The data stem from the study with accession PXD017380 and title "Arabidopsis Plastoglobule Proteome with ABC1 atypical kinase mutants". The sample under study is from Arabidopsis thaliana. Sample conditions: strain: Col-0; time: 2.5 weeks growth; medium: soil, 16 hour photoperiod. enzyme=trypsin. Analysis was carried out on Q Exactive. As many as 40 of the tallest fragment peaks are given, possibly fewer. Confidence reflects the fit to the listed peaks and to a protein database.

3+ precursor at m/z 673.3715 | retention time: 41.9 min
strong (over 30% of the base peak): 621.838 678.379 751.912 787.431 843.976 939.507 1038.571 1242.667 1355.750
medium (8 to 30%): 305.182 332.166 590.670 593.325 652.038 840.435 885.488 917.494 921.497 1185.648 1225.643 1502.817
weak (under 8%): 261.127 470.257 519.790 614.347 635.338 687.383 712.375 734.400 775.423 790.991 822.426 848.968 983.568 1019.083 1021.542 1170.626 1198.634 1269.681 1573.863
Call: LAM(ox)LAFLGFVVQH(cam)NVTGK (0.70)
Peak labels: y3+ at 305.182; y6+ at 712.375; y7+ at 840.435; y8+ at 939.507; y8++ at 470.257; y9+ at 1038.571; y9++ at 519.790; y10+ at 1185.648; y10++ at 593.325; y11+ at 1242.667; y11++ at 621.838; y12+ at 1355.750; y12++ at 678.379; y13+ at 1502.817; y13++ at 751.912; y14+ at 1573.863; y14++ at 787.431; y15++ at 843.976; y16++ at 917.494; b3+ at 332.166; y7-H2O+ at 822.426; y8-H2O+ at 921.497; y9-NH3+ at 1021.542; y11-NH3+ at 1225.643; y16-CH4SO++ at 885.488; p-CH4SO+++ at 652.038; internal M(ox)L at 261.127